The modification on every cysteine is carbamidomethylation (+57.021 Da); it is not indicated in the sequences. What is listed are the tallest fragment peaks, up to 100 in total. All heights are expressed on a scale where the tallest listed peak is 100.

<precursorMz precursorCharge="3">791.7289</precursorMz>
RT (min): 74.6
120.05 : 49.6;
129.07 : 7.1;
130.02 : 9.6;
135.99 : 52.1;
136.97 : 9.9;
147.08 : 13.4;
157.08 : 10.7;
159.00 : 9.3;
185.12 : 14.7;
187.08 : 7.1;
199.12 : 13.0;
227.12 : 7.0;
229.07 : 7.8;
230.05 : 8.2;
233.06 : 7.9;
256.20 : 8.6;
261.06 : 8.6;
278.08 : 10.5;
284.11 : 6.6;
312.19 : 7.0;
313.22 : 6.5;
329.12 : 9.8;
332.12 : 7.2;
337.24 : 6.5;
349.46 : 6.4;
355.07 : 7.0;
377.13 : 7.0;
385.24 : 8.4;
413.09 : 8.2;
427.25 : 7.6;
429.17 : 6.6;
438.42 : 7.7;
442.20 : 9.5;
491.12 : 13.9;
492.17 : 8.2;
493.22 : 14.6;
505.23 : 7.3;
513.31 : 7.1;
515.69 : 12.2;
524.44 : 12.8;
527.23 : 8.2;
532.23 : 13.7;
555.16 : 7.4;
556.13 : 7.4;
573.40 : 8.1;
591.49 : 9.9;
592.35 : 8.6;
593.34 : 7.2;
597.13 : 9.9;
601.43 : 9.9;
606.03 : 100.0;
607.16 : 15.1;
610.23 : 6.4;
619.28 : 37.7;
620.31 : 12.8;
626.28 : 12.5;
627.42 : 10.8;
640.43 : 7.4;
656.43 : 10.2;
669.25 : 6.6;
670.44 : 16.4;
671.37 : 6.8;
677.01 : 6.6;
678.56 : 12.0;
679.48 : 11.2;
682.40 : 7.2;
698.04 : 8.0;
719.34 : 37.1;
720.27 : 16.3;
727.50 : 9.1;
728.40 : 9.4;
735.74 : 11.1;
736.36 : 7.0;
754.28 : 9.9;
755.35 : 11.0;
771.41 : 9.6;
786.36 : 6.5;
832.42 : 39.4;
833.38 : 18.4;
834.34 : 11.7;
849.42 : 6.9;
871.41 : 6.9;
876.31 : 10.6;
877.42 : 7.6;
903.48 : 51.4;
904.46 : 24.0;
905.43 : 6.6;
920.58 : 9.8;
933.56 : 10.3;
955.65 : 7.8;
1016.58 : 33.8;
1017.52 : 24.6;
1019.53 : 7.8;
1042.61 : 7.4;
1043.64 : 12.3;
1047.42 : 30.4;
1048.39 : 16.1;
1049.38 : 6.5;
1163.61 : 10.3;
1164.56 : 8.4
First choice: RVEFSPCGNYFLAILDNVMK (high, 99%)
Molecular formula: C107H165N27O30S2 | Calculated monoisotopic mass: 2372.1657 Da | Share of listed intensity explained: 54% | Bond coverage: 15 of 19 | Protein match: Eukaryotic translation initiation factor 3 subunit I (TIF34, P40217) | Observed mass: 2372.165 Da
Fragment annotation: 606.03 is b10^2; 135.99 is Y immonium; 903.48 is y8; 120.05 is F immonium; 832.42 is y7; 619.28 is b5; 719.34 is y6; 1016.58 is y9; 1047.42 is b9; 1017.52 is y9 13C; 904.46 is y8 13C; 833.38 is y7 13C; 670.44 is b11-H2O^2; 720.27 is y6 13C; 491.12 is y4; 532.23 is b4; 147.08 is y1; 524.44 is b9^2; 620.31 is b5 13C; 735.74 is b12^2; 876.31 is b7; 278.08 is y2; 1163.61 is y10; 130.02 is y1-NH3; 771.41 is b13^2; 261.06 is y2-NH3; 256.20 is b2; 385.24 is b3; 1164.56 is y10 13C; 573.40 is y10-H2O^2; 877.42 is b7 13C; 377.13 is y3

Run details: The biological material was derived from Saccharomyces cerevisiae. Chromatin pellets in 8 M urea, reduced/alkylated, Benzonase plus LysC then trypsin digestion, C18 desalting; 50 cm C18 nano-LC (nLC1000) on Orbitrap Fusion, HCD/EThcD fragmentation, ion-trap MS/MS, SILAC quantification. Conditions of this sample: material: chromatin fraction. The enzyme used for digestion was trypsin. MS/MS on Orbitrap Fusion, fragmentation by HCD. Fragment masses are of low resolution, good to about 0.5 m/z.